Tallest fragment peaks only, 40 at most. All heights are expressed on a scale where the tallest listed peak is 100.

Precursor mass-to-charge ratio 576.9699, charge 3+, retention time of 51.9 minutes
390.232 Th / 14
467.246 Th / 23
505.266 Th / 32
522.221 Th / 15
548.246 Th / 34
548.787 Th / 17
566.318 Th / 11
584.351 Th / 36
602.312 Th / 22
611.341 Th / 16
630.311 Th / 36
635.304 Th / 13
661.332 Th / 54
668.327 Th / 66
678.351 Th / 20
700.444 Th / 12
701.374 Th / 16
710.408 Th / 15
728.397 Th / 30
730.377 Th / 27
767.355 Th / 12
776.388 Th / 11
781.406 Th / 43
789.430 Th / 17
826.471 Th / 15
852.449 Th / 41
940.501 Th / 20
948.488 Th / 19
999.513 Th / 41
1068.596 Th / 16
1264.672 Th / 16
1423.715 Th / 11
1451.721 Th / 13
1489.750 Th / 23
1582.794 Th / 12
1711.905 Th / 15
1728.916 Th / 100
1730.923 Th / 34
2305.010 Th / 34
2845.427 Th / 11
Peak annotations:
| m/z | ion |
|---|---|
| 390.23 | y3 |
| 505.27 | y4 |
| 668.33 | y5 |
| 781.41 | y6 |
| 852.45 | y7 |
| 999.51 | y8 |
| 1489.75 | y12 |
| 730.38 | b6 |
| 948.49 | b8 |
| 1582.79 | b13 |
| 661.33 | b11-H2O(2+) |
| 522.22 | int. YDKD |
Candidates, best first:
1. (-17.03)-QKLDYVFALYDKDK | confident
Modified residues: cyclisation to pyroglutamate on the N-terminus
Chemical formula: C82H121N17O24
Calculated mass: 1727.8770 Da
Matched intensity: 38%
Cleavages seen: 8 of 13
Neutral mass: 1727.888 Da

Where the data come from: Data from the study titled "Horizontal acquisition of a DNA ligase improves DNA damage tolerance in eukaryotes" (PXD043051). In terms of species, the sample is from Adineta vaga. Sample conditions: material: whole animal soluble protein extract. The digest was prepared with trypsin. The peptides were measured on timsTOF Pro.